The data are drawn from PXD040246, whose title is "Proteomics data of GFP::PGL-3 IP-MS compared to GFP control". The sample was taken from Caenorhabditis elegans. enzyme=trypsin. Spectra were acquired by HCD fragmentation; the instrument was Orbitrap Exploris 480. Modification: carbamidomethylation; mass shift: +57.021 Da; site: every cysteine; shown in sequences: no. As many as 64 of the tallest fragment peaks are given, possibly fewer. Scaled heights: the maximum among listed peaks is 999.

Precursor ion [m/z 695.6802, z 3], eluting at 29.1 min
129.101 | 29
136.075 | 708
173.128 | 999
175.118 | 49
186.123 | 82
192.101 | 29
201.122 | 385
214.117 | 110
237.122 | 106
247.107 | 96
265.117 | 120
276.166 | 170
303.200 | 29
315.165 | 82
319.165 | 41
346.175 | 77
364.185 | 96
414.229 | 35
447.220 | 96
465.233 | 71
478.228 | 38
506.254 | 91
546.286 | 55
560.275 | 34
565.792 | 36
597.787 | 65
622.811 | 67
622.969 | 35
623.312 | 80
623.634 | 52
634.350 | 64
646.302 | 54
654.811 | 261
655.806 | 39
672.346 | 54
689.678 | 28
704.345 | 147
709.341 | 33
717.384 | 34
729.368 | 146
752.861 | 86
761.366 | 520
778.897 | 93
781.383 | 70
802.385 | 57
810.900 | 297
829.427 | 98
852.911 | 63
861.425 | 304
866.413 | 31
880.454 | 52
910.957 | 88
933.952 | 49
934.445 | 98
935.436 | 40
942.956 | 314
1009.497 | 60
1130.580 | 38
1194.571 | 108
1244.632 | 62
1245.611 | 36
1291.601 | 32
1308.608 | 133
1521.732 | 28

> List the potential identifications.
{"SLYTVNVNGQEVM[+15.9949]KTETR": 0.99}

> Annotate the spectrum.
immonium Y 136.075
a2+ 173.128
y1+ 175.118
internal-VN-CO 186.123
b2+ 201.122
internal-VN 214.117
internal-YT-CO 237.122
internal-YT-H2O 247.107
internal-YT 265.117
y2+ 276.166
internal-TVN 315.165
b3-H2O+ 346.175
b3+ 364.185
internal-TVNV 414.229
b4-H2O+ 447.220
b4+ 465.233
internal-YTVN 478.228
y4+ 506.254
b5-H2O+ 546.286
y9-H2O++ 560.275
y10-CH4SO++ 565.792
y10++ 597.787
y11-CH4SO++ 622.811
y11-CH4SO++ M+1 623.312
y5+ 634.350
y11-NH3++ 646.302
y11++ 654.811
y12-CH4SO++ 672.346
parent-H2O+++ 689.678
y12++ 704.345
y6-CH4SO+ 717.384
y13-CH4SO++ 729.368
y13++ 761.366
y14-CH4SO++ 778.897
y6+ 781.383
y14-NH3++ 802.385
y14++ 810.900
y15-CH4SO++ 829.427
y15-NH3++ 852.911
y15++ 861.425
y7+ 880.454
y16-CH4SO++ 910.957
y16-H2O++ 933.952
y16-NH3++ 934.445
y16++ 942.956
y8+ 1009.497
y10-CH4SO+ 1130.580
y10+ 1194.571
y11+ 1308.608
y13+ 1521.732

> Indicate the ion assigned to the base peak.
The signal at m/z 173.128 is annotated a2+: the first 2 residues (SL), charge 1+, minus CO.

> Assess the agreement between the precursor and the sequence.
Referenced to the computed m/z of 695.6809, the error is -1.0 ppm.

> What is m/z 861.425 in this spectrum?
The ion y15++ gives the peak at m/z 861.425; it corresponds to the last 15 residues (TVNVNGQEVMKTETR), charge 2+.

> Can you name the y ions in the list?
y1, y2, y4, y5, y6, y7, y8, y10, y11, y12, y13, y14, y15 and y16.